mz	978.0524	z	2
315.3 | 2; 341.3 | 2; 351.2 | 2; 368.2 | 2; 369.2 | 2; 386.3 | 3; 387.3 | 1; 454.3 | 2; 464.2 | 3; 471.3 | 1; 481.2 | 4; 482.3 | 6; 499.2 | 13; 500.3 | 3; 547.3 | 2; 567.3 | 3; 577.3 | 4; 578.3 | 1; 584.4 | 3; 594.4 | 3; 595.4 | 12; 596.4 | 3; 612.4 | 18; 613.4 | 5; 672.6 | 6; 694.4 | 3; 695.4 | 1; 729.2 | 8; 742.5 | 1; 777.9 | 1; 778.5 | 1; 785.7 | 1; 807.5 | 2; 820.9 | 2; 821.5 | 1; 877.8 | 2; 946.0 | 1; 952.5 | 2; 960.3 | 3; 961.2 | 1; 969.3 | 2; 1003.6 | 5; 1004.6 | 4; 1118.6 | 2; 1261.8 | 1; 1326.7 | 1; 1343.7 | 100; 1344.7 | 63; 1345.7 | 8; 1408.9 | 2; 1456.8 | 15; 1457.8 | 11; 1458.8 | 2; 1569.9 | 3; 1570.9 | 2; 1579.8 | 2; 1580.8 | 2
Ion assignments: y5 = 547.3 | y6 +F = 694.4 | y9 +PVL = 1003.6 | y10 +D = 1118.6 | y12 +PQ = 1343.7 | y12++ = 672.6 | y13 +I = 1456.8 | y13++ = 729.2 | y14 +I = 1569.9 | b4 = 386.3 | b5 +I = 499.2 | b6 +I = 612.4 | b9 +PQD = 952.5 | b4-NH3 = 369.2 | b5-H2O = 481.2 | b5-NH3 = 482.3 | b6-H2O = 594.4 | b6-NH3 = 595.4 | a6 = 584.4 | b4 isotope = 387.3 | b5 isotope = 500.3 | b6-NH3 isotope = 596.4 | b6 isotope = 613.4 | y6 isotope = 695.4 | y12 isotope = 1344.7 | y13 isotope = 1457.8 | y14 isotope = 1570.9
Match: SNLAIIPQDPVLFTGTIR
Chance of being right: 99%
Formula: C89H147N23O26 | Share of listed intensity explained: 83% | Cleavages seen: 7 of 17 | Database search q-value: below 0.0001

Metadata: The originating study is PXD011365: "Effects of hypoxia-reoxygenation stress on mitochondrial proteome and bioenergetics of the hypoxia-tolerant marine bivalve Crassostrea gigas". Organism: Magallana gigas. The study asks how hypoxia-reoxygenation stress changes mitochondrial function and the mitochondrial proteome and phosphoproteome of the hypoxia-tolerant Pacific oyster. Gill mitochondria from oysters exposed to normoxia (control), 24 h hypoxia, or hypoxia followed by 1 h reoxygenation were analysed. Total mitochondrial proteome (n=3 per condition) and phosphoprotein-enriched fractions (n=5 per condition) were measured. The sample: material: gill mitochondria; extract: phosphoprotein-enriched mitochondrial proteins. Peptides were produced with trypsin as the protease. These are CID spectra. MS2 resolution: low (0.5 m/z tolerance).